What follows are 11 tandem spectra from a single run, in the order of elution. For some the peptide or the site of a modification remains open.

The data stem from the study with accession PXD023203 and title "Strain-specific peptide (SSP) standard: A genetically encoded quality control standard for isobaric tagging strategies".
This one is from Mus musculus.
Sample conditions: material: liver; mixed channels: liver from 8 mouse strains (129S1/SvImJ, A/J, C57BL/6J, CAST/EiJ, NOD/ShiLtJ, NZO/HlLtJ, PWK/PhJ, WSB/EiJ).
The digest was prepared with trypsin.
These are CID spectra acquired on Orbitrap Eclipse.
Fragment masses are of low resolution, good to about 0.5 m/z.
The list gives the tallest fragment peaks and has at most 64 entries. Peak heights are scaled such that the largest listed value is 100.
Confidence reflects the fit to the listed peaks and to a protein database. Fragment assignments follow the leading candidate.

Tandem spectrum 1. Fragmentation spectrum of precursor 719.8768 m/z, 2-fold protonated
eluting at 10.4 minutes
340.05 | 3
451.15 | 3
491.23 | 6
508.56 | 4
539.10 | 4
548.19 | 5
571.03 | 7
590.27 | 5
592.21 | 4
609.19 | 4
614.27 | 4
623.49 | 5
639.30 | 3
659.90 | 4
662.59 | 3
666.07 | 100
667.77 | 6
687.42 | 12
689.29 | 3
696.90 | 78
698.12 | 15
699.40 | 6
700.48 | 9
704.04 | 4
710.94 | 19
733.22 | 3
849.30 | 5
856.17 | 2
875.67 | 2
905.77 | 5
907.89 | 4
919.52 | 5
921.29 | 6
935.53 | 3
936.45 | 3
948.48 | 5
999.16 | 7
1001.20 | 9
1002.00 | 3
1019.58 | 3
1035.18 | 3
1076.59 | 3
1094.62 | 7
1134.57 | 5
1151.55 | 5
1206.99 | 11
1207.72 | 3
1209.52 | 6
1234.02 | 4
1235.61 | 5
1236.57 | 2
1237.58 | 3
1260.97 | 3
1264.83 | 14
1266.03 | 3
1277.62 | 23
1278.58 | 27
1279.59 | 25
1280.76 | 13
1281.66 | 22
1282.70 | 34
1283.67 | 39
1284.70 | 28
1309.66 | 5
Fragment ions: 590.27 -> y6 | 948.48 -> y9 | 1019.58 -> y10 | 491.23 -> b2 | 1094.62 -> b8 | 1151.55 -> b9 | 1264.83 -> b10 | 700.48 -> y7-H2O | 919.52 -> b6-NH3 | 1076.59 -> b8-H2O | 1134.57 -> b9-NH3 | 710.94 -> p-H2O++ | 1266.03 -> b10 isotope
Matches:
* (+304.21)-S(+27.99)ATEQSGTGIR (weak, 40%)
Neutral mass: 1437.739 Da

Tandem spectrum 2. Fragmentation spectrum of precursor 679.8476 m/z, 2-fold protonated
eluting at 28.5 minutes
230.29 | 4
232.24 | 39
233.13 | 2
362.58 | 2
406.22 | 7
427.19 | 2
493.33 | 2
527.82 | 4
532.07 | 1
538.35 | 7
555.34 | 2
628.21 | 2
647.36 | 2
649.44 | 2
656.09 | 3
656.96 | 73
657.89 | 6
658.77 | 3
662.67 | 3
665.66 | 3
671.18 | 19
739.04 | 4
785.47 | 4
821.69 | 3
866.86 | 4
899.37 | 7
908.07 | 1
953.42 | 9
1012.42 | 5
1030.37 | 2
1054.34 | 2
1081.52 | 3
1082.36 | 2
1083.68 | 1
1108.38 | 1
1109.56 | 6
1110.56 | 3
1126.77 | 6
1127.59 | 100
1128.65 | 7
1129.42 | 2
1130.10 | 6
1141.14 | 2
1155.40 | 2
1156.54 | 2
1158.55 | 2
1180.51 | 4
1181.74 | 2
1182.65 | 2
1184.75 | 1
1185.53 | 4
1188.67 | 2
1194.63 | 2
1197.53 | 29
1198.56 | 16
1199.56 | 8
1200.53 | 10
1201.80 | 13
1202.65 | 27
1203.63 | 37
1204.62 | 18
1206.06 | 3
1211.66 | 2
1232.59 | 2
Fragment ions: 232.24 -> y2 | 953.42 -> y8 | 406.22 -> b1 | 785.47 -> b4 | 899.37 -> b5 | 1012.42 -> b6 | 1127.59 -> b7 | 1109.56 -> b7-H2O | 628.21 -> a3 | 1128.65 -> b7 isotope
Matches:
* (+304.21)-TSYT(+27.99)NLDGR (strong, 85%)
Chemical formula: C51[13C]7H92N14[15N]2O21; Neutral mass: 1357.681 Da

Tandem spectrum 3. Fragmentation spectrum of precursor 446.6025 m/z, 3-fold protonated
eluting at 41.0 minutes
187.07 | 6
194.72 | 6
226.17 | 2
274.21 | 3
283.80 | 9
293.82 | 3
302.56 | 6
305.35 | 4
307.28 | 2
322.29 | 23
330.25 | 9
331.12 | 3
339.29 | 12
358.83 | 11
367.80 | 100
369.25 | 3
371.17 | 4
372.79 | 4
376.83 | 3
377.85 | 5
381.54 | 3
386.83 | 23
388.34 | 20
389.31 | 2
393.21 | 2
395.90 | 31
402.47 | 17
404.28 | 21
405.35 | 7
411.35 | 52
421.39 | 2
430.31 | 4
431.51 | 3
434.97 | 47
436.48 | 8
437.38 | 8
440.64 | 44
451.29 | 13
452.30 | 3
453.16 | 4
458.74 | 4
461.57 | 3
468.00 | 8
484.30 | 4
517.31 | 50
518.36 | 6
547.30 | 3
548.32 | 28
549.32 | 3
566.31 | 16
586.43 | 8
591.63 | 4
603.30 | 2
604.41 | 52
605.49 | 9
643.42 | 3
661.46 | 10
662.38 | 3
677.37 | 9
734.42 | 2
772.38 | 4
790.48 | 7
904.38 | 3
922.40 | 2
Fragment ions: 451.29 -> y1 | 226.17 -> y1++ | 566.31 -> y2 | 283.80 -> y2++ | 677.37 -> y3 | 339.29 -> y3++ | 734.42 -> y4 | 367.80 -> y4++ | 411.35 -> y5++ | 468.00 -> y6++ | 404.28 -> b1 | 517.31 -> b2 | 604.41 -> b3 | 661.46 -> b4 | 772.38 -> b5 | 386.83 -> b5++ | 548.32 -> y2-H2O | 358.83 -> y4-H2O++ | 586.43 -> b3-H2O | 643.42 -> b4-H2O | 322.29 -> b4-H2O++ | 440.64 -> p-H2O+++ | 405.35 -> b1 isotope | 452.30 -> y1 isotope | 518.36 -> b2 isotope | 605.49 -> b3 isotope | 662.38 -> b4 isotope
Matches:
* (+304.21)-VLSGE(-18.01)DK(+304.21) (moderate, 80%)
* (+304.21)-VLSGED(-18.01)K(+304.21) (very weak, 10%)
These differ only in where the modification sits.
Neutral mass: 1336.786 Da

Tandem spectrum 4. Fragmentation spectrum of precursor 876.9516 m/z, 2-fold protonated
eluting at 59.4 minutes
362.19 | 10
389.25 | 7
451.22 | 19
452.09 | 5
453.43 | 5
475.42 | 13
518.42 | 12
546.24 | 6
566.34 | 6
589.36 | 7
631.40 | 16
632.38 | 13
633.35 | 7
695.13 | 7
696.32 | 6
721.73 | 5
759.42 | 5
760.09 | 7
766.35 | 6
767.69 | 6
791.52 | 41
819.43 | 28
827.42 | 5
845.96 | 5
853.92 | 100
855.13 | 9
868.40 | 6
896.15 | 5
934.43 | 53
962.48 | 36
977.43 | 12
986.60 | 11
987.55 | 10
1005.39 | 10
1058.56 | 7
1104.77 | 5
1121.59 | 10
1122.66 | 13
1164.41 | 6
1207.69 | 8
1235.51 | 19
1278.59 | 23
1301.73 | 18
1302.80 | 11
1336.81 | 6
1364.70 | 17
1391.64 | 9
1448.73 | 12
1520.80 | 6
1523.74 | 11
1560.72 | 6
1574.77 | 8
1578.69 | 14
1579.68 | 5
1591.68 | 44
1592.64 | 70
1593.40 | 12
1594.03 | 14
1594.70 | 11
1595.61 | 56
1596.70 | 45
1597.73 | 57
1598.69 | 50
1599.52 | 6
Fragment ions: 389.25 -> y3 | 518.42 -> y4 | 962.48 -> y8 | 1164.41 -> y10 | 1278.59 -> y11 | 1391.64 -> y12 | 362.19 -> b1 | 475.42 -> b2 | 589.36 -> b3 | 791.52 -> b5 | 977.43 -> b7 | 1235.51 -> b9 | 1364.70 -> b10 | 1578.69 -> b12 | 759.42 -> y6-NH3 | 1448.73 -> b11-NH3 | 1560.72 -> b12-H2O | 1207.69 -> a9 | 1336.81 -> a10 | 1579.68 -> b12 isotope
Matches:
* (+304.21)-GLNSDSVT(+27.99)EETLR (very weak, 35%)
* (+304.21)-GLNSDS(+27.99)VTEETLR (very weak, 30%)
* (+304.21)-GLNS(+27.99)DSVTEETLR (very weak, 25%)
These differ only in where the modification sits.
Neutral mass: 1751.889 Da

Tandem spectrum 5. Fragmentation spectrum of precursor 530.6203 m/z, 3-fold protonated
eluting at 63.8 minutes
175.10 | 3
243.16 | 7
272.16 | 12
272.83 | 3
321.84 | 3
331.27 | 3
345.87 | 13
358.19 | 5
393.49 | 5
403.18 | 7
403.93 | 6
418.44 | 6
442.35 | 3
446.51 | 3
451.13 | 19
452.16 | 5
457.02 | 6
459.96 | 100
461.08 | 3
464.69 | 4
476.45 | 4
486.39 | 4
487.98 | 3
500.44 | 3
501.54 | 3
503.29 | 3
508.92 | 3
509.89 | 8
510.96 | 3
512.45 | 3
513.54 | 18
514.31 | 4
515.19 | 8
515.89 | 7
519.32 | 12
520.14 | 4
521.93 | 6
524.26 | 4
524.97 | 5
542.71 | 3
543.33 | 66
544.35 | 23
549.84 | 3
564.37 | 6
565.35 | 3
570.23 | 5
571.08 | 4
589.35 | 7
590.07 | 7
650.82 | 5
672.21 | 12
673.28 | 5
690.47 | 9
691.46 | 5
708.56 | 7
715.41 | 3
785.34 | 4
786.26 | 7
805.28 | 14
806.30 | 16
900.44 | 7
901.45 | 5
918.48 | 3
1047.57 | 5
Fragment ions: 175.10 -> y1 | 331.27 -> y3 | 543.33 -> y5 | 272.16 -> y5++ | 672.21 -> y6 | 785.34 -> y7 | 900.44 -> y8 | 589.35 -> b3 | 690.47 -> b4 | 345.87 -> b4++ | 805.28 -> b5 | 918.48 -> b6 | 459.96 -> b6++ | 1047.57 -> b7 | 515.19 -> b7-H2O++ | 451.13 -> y8++ or b6-H2O++ | 544.35 -> y5 isotope | 691.46 -> b4 isotope | 901.45 -> y8 isotope
Matches:
* (+304.21)-GNLTDLEPN(+0.98)GVR (strong, 95%)
Chemical formula: C61[13C]7H113N17[15N]2O24; Neutral mass: 1588.839 Da

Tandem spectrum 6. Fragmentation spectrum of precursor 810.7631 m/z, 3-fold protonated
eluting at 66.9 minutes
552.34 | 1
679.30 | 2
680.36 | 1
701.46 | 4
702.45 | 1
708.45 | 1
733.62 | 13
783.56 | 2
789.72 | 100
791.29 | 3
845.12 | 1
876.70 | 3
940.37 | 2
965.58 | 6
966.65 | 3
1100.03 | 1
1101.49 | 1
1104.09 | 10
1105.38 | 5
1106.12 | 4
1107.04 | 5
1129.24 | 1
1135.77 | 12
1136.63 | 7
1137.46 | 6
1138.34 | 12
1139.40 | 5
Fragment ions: 965.58 -> y6 | 733.62 -> b10++ | 966.65 -> y6 isotope
Matches:
* (+304.21)-PYNPSM(+15.99)SRPDAWGVTK(+304.21) (weak, 50%)
* (+304.21)-PYNPSMSRP(+15.99)DAWGVTK(+304.21) (very weak, 10%)
* (+304.21)-PYNP(+15.99)SMSRPDAWGVTK(+304.21) (very weak, 10%)
These differ only in where the modification sits.
Neutral mass: 2429.267 Da

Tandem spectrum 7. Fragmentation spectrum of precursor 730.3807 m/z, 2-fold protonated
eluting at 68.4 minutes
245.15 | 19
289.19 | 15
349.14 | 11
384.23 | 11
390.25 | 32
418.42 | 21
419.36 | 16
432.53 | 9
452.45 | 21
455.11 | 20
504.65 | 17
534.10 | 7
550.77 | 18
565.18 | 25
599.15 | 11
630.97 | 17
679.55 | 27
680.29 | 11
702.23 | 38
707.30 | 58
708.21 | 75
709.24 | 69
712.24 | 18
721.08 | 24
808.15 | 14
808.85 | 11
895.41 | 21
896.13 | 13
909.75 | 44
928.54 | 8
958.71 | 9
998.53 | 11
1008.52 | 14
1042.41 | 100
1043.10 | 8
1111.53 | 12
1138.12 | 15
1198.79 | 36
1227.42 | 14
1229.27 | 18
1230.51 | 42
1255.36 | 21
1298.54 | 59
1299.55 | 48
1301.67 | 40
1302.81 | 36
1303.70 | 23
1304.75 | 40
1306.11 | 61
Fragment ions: 349.14 -> y3 | 680.29 -> y6 | 808.15 -> y8 | 895.41 -> y9 | 1042.41 -> y10 | 418.42 -> b1 | 565.18 -> b2 | 909.75 -> b6 | 1111.53 -> b8 | 1198.79 -> b9 | 245.15 -> y2-NH3 | 534.10 -> y5-NH3 | 390.25 -> a1
Matches:
* (+304.21)-LFSGAT(+27.99)MASSR (moderate, 65%)
* (+304.21)-LFS(+27.99)GATMASSR (very weak, 20%)
These differ only in where the modification sits.
Neutral mass: 1458.747 Da

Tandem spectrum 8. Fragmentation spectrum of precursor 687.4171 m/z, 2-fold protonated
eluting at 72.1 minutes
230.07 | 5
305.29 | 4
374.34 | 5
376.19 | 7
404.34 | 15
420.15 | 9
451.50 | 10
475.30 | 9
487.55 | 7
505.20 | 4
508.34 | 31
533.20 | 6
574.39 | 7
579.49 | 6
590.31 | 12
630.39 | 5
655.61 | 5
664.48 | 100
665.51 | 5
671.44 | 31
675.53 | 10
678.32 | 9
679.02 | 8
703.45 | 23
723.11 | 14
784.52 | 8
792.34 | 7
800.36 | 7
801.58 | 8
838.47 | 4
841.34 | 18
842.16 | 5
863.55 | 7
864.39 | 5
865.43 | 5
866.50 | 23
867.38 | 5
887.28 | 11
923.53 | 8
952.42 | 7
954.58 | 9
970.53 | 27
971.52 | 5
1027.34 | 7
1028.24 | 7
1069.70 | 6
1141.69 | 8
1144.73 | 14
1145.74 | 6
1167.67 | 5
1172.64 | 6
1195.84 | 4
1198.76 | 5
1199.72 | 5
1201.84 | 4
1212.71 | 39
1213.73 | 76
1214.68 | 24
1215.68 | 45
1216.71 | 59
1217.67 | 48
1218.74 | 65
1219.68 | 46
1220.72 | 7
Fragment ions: 451.50 -> y1 | 508.34 -> y2 | 671.44 -> y3 | 784.52 -> y4 | 841.34 -> y5 | 954.58 -> y6 | 420.15 -> b1 | 533.20 -> b2 | 590.31 -> b3 | 703.45 -> b4 | 866.50 -> b5 | 923.53 -> b6 | 675.53 -> a4 | 838.47 -> a5 | 678.32 -> p-H2O++ | 842.16 -> y5 isotope | 867.38 -> b5 isotope
Matches:
* (+304.21)-S(+27.99)LGLYGK(+304.21) (strong, 90%)
Chemical formula: C51[13C]14H106N10[15N]4O17; Neutral mass: 1372.820 Da

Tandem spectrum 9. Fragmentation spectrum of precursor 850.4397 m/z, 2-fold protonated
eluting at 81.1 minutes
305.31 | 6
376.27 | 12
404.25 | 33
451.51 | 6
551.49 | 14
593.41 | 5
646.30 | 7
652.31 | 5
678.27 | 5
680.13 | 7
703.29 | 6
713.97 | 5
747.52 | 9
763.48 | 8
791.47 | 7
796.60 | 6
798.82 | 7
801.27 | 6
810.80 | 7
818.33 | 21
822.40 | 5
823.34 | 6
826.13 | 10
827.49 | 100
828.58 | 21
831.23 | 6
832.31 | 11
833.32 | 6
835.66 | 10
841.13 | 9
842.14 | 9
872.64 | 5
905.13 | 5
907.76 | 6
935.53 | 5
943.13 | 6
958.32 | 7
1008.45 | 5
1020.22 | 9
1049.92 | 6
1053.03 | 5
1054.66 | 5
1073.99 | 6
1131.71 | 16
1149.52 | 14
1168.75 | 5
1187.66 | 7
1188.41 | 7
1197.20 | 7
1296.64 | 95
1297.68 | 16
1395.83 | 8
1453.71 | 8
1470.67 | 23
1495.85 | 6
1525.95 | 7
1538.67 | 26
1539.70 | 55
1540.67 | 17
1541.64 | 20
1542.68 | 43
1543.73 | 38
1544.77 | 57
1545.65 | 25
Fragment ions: 646.30 -> y8 | 747.52 -> y9 | 1149.52 -> y12 | 551.49 -> b2 | 1054.66 -> b6 | 935.53 -> b5-H2O | 376.27 -> a1 | 652.31 -> a3 | 404.25 -> y4 or b1 | 1296.64 -> y13 or b10
Matches:
* (+304.21)-VFT(+27.99)SWTGGGAAASR (weak, 55%)
* (+304.21)-VFTS(+27.99)WTGGGAAASR (very weak, 30%)
These differ only in where the modification sits.
Neutral mass: 1698.865 Da

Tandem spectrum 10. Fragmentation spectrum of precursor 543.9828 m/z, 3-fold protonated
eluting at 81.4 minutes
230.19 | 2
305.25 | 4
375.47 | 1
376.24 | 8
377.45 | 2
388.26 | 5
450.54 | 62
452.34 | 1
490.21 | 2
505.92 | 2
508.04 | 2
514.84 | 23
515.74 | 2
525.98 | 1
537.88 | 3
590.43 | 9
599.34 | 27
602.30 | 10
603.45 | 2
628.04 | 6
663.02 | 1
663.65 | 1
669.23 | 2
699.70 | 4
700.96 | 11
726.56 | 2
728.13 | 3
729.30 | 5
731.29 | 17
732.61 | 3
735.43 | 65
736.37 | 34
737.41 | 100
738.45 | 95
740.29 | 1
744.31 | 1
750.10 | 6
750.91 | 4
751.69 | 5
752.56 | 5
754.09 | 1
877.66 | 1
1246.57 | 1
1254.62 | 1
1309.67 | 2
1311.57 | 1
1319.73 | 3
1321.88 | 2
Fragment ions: none
Matches: no peptide assigned
Neutral mass: 1628.927 Da

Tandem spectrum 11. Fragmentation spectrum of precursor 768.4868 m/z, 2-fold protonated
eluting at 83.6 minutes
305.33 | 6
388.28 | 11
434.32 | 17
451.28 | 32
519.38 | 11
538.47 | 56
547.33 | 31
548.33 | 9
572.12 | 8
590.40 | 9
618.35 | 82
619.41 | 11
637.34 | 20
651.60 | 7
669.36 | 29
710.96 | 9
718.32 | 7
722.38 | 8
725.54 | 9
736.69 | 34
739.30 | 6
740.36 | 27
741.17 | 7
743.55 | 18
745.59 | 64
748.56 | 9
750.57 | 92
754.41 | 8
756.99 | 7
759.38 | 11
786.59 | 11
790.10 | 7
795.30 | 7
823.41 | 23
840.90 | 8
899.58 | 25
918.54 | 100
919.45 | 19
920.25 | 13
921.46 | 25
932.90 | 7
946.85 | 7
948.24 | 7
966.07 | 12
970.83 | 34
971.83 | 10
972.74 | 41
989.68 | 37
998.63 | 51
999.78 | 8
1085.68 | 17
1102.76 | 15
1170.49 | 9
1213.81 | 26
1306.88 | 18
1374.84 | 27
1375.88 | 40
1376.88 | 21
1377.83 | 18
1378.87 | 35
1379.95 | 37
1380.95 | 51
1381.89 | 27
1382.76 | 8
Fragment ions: 451.28 -> y1 | 538.47 -> y2 | 637.34 -> y3 | 750.57 -> y4 | 918.54 -> y6 | 989.68 -> y7 | 1102.76 -> y8 | 547.33 -> b2 | 618.35 -> b3 | 786.59 -> b5 | 899.58 -> b6 | 998.63 -> b7 | 1085.68 -> b8 | 519.38 -> a2 | 590.40 -> a3 | 434.32 -> b1 or y1-NH3 | 759.38 -> p-H2O++ | 548.33 -> b2 isotope | 919.45 -> y6 isotope | 999.78 -> b7 isotope
Matches:
* (+304.21)-T(+27.99)IAPALVSK(+304.21) (strong, 90%)
Chemical formula: C58[13C]14H124N12[15N]4O19; Neutral mass: 1534.959 Da